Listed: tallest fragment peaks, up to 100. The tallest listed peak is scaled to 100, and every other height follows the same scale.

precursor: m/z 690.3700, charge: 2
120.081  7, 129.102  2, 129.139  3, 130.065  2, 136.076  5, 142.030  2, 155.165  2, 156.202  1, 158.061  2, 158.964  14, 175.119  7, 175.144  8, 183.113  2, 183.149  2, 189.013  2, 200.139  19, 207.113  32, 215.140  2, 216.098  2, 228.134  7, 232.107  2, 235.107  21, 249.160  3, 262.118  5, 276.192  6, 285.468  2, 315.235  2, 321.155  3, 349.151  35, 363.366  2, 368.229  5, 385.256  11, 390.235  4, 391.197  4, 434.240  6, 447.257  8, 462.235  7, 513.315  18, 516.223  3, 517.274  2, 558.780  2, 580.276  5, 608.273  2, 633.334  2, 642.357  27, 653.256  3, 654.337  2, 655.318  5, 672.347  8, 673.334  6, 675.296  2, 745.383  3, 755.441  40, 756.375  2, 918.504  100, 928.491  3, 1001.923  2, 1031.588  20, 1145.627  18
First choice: SFNIYIEQPIR
Estimated confidence: 99%
Elemental formula: C64H98N16O18
Explained intensity: 77%
Backbone bonds with an ion: 8 of 10
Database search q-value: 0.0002
From protein: Uncharacterized protein (NCAV_1336, A0A2K5AS89)
Residues: 793-803
Assigned peaks: 120.081 (imm(F)), 136.076 (imm(Y)), 175.119 (y1+), 200.139 (NI-CO internal), 207.113 (a2+), 228.134 (NI internal), 235.107 (b2+), 262.118 (FN internal), 321.155 (a3+), 349.151 (b3+), 368.229 (y3-NH3+), 385.256 (y3+), 390.235 (IYI internal), 391.197 (NIY internal), 434.240 (a4+), 462.235 (b4+), 513.315 (y4+), 608.273 (b5-NH3+), 642.357 (y5+), 755.441 (y6+), 918.504 (y7+), 1031.588 (y8+), 1145.627 (y9+)

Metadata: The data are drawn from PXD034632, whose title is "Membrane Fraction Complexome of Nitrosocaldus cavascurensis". Species of origin: Candidatus Nitrosocaldus cavascurensis. Sample details: material: cell membrane fraction; medium: freshwater medium with 1 mM ammonium chloride and 1 mM pyruvate; setting: bioreactor batch culture at 68 °C, pH 7.0; extract: n-dodecyl-beta-D-maltoside solubilized membrane proteins, blue-native PAGE gel bands. Protein cleavage by trypsin. MS instrument: Q Exactive HF. Processing: isotope clusters collapsed and converted to charge 1; other peaks left as measured.